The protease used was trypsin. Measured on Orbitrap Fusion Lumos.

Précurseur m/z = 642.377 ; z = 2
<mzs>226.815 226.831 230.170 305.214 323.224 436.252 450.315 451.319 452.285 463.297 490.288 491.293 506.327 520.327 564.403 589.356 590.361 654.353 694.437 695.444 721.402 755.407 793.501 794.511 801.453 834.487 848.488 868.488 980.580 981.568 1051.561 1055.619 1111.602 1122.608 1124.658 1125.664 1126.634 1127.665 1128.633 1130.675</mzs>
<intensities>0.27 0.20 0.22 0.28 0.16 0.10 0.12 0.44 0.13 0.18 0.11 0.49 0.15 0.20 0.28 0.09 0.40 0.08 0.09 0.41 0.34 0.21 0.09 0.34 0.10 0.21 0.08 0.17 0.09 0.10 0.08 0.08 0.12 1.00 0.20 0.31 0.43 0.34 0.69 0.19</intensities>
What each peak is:
305.21	intact tag
436.25	b1
654.35	b3
755.41	b4
848.49	y7
868.49	b5
981.57	b6
Proposed peptide: [TMTpro]-MAFTLLQR (probable, 90%)
Mods: a TMTpro tag on the N-terminus
Backbone bonds with an ion: 5 of 7
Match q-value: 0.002
Residues the ladder does not order: A2-F3, Q7-R8